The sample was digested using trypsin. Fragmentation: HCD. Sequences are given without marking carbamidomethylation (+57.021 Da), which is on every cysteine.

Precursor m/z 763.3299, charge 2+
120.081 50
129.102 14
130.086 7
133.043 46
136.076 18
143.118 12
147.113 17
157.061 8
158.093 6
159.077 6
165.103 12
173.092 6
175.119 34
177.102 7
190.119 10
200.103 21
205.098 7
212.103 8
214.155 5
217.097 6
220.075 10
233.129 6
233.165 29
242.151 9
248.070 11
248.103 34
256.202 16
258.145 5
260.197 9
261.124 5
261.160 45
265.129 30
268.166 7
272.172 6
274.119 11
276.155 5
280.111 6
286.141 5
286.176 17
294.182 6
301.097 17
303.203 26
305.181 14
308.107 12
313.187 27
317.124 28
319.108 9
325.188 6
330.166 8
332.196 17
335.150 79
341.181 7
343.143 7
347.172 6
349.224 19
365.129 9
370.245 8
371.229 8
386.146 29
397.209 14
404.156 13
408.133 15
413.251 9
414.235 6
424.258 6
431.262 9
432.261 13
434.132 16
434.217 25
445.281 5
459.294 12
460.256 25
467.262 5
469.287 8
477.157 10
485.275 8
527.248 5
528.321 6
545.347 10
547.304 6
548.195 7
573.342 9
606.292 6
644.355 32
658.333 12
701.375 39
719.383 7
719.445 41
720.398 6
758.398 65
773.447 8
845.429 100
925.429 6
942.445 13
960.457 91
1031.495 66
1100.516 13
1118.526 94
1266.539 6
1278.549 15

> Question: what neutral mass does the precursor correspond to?
The value is 1524.645 Da, the product of (m/z − 1.00728) and 2.

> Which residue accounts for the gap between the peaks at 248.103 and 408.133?
The distance between the peaks is 160.030, which fits the residue mass of cysteine (C) with carbamidomethylation, 160.031.

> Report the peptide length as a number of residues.
14 residues long.

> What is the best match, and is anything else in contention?
[Carbamyl]-GFCSADSGGPLVCR
Assignment confidence: 99%

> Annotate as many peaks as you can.
845.429	y8
1118.526	y11
960.457	y9
335.150	y2
1031.495	y10
758.398	y7
120.081	immonium F
133.043	immonium C(cam)
701.375	y6
175.119	y1
248.103	b2
644.355	y5
434.217	y3
301.097	int(CSA-H2O)
434.132	int(CSAD)
1278.549	y12
408.133	b3
1100.516	y11-H2O
942.445	y9-H2O
308.107	int(FC)
248.070	int(CS)
220.075	int(CS-CO)
477.157	b4-H2O
319.108	int(CSA)
212.103	int(GGP)
548.195	b5-H2O
268.166	int(GPL)
325.188	int(GGPL)
159.077	int(SA)
547.304	y4
280.111	int(FC-CO)
158.093	y1-NH3

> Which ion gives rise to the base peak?
Ion y8 is the peak at m/z 845.429: the last 8 residues (SGGPLVCR), charge 1+.

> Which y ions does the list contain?
y1, y2, y3, y4, y5, y6, y7, y8, y9, y10, y11 and y12.